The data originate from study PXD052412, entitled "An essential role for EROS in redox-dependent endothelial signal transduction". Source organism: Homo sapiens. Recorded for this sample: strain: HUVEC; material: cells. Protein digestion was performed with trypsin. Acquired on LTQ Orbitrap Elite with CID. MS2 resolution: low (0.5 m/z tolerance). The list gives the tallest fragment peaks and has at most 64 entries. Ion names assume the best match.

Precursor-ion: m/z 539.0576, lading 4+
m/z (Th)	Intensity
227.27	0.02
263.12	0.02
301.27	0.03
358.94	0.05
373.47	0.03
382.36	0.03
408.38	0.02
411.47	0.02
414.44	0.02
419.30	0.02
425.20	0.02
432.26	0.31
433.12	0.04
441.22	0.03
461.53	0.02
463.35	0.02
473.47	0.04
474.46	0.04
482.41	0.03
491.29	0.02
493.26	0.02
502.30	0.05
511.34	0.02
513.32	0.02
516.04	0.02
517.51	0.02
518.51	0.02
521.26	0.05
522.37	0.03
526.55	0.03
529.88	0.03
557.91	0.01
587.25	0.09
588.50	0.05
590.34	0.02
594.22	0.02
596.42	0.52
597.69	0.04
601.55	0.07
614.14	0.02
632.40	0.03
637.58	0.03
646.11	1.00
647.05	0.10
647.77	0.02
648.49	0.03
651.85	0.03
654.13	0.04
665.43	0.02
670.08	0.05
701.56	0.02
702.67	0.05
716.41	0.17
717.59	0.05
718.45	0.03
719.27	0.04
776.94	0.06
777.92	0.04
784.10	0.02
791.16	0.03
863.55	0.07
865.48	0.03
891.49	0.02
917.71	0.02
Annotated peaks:
y4+: 502.30
y5+ +V: 601.55
y6+ +D: 716.41
y7+ +F: 863.55
y7++: 432.26
b12++: 596.42
b13++ +V: 646.11
b15++ +FD: 776.94
b12-H2O++: 587.25
y6+ M+1: 717.59
Top hit: GHPGIIPPHATLVFDVELLK [99%]
Mods: none | Chemical formula: C102H161N25O26 | Monoisotopic mass: 2152.2045 Da | Matched intensity: 60% | Observed mass: 2152.201 Da | Stretches of unproven order: G1-L12, E17-K20